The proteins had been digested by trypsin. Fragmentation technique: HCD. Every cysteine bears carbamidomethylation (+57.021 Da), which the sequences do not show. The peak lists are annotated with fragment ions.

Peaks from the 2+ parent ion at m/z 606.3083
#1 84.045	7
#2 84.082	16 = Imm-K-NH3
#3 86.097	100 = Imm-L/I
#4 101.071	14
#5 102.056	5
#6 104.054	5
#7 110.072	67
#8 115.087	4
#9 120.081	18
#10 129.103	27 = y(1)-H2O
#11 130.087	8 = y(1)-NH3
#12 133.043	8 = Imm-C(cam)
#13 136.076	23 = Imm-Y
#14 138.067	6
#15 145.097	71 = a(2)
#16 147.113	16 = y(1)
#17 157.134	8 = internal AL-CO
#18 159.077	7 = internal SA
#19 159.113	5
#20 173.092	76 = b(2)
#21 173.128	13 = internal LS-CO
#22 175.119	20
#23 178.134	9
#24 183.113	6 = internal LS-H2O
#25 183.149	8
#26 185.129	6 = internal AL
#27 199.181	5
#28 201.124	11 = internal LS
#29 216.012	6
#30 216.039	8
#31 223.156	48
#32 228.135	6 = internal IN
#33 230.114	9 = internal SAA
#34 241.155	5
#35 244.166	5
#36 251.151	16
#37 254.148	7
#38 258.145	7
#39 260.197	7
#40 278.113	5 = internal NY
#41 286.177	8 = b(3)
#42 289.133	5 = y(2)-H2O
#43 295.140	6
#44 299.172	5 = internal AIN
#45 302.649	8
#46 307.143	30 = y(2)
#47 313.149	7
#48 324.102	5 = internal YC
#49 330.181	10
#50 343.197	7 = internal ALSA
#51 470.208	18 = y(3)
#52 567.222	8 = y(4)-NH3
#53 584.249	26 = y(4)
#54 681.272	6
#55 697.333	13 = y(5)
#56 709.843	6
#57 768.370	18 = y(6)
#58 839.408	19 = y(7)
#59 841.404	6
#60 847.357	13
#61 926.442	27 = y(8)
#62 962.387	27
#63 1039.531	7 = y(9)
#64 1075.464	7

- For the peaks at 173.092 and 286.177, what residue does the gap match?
  A residue mass of 113.084, that of leucine or isoleucine (L/I), matches the observed gap of 113.085.

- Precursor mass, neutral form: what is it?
  1210.602 Da [(m/z − 1.00728) × 2].

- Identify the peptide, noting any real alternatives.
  {"TALSAAINYCK": "near certain, 99%"}

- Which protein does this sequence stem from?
  Malonyl coenzyme A acyl carrier protein transacylase (EmuJ_000839400, A0A068Y7M9), residues 197 to 207.

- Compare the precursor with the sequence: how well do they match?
  The calculated value is m/z 606.3081, and the resulting error is +0.4 ppm.